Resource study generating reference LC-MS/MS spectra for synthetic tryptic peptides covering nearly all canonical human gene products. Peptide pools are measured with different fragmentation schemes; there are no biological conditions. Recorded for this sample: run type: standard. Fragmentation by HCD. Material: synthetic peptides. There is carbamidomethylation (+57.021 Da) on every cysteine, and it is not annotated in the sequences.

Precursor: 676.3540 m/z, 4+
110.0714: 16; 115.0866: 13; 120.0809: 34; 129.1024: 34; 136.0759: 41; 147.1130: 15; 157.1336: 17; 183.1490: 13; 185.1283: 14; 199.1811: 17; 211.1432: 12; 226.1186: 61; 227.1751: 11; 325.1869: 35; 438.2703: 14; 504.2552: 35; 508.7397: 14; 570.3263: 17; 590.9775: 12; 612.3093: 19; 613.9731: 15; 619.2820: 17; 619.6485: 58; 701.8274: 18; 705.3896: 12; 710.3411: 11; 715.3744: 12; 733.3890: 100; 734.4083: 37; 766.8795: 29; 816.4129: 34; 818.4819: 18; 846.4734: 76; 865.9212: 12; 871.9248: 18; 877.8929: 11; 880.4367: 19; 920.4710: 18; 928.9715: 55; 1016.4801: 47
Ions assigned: 147.11 y1, 504.26 y4, 619.28 y5, 1016.48 y9, 508.74 y9(2+), 710.34 y12(2+), 766.88 y13(2+), 816.41 y14(2+), 880.44 y15(2+), 928.97 y16(2+), 619.65 y16(3+), 570.33 b6, 733.39 b7, 846.47 b8, 129.10 y1-H2O, 701.83 y12-NH3(2+), 871.92 y15-NH3(2+), 715.37 b7-H2O, 705.39 a7, 818.48 a8, 183.15 internal-IP-CO, 211.14 internal-IP, 226.12 internal-PQ, 325.19 internal-PQV, 438.27 internal-IPQV, 110.07 immonium H, 120.08 immonium F, 136.08 immonium Y
Interpretation: KPSGISYIPQVIQQFPGKDDHGYK
Confidence: very likely
Chemical formula: C124H188N32O36
Error: +0.2 ppm
Backbone bonds with an ion: 11 of 23
Observed mass: 2701.387 Da
Order not fixed by the main ion series: K1-S6, Q13-F15, P16-D19, H21-Y23